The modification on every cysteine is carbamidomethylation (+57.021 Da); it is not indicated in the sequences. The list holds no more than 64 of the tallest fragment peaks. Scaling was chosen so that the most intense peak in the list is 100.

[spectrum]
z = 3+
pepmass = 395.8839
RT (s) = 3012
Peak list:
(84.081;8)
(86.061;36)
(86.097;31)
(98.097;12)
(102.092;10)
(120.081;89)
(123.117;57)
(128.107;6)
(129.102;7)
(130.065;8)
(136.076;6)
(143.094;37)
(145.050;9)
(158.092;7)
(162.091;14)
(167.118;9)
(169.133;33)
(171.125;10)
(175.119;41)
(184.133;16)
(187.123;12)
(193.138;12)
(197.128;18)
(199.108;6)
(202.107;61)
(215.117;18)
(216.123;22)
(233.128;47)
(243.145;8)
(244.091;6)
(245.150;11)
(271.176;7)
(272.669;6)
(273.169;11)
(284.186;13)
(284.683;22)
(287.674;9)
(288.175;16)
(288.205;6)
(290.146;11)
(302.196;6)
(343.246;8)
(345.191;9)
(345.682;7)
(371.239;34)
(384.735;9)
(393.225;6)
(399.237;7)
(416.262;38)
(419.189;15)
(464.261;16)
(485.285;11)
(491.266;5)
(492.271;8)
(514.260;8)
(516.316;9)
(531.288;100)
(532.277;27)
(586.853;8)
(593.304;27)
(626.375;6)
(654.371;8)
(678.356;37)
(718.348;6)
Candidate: RTIPWLEDR 99%
Modified residues: none; Monoisotopic mass: 1184.6302 Da; Precursor error: -0.3 ppm; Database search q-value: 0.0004; Protein match: Alpha-actinin-4 (Actn4, P57780); Location: 312-320; Protein's organism: Mus musculus; Precursor neutral mass: 1184.630 Da; Residues the ladder does not order: R1-I3
Peak identities: 175.119 = y1; 290.146 = y2; 419.189 = y3; 532.277 = y4; 718.348 = y5; 371.239 = b3; 654.371 = b5; 158.092 = y1-NH3; 514.260 = y4-H2O; 343.246 = a3; 626.375 = a5; 86.097 = imm(L/I)

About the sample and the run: Material from Mus musculus was analysed. Conditions of this sample: strain: C57BL/6; material: jejunum enterocytes. Digested with trypsin. Fragmentation used: HCD.